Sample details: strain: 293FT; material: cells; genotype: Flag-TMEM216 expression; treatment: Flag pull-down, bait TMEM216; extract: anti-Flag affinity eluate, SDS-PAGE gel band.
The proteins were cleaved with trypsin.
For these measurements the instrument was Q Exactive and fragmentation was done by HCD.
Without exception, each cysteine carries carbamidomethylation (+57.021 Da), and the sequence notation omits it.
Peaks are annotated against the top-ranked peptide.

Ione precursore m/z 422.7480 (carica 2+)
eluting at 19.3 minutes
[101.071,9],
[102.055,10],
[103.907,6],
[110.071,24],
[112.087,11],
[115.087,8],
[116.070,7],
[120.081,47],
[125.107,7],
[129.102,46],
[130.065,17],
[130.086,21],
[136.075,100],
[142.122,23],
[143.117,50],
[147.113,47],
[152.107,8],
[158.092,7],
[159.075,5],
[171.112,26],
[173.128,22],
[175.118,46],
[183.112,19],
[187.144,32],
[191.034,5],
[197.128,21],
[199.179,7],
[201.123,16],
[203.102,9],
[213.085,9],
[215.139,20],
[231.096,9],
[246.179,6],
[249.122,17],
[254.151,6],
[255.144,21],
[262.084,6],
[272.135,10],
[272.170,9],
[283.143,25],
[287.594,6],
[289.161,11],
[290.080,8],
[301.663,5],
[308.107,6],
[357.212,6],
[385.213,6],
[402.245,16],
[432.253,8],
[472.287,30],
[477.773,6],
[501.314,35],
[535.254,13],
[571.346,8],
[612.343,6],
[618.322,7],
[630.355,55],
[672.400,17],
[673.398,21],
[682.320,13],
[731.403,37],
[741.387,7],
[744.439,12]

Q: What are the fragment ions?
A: {"y1 +R": 175.118, "y2 +N": 289.161, "y3 +L": 402.245, "y4 +V": 501.314, "y5 +E": 630.355, "y6 +T": 731.403, "b2 +LT": 215.139, "y1-17": 158.092, "y2-17": 272.135, "y5-18": 612.343, "b2-18": 197.128, "a2": 187.144, "E immonium": 102.055, "R-17 immonium": 112.087}

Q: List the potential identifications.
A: LTEVLNR
Confidence: 99%

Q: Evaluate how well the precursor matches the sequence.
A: A theoretical m/z of 422.7480 puts the error at 0.0 ppm.

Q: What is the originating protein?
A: tRNA (32-2'-O)-methyltransferase regulator THADA (THADA, Q6YHU6), residues 1119 to 1125 (other genes whose proteins hold it: 1).

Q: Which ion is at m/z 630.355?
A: m/z 630.355 is assigned as y5, that is, the last 5 residues (EVLNR), charge 1+.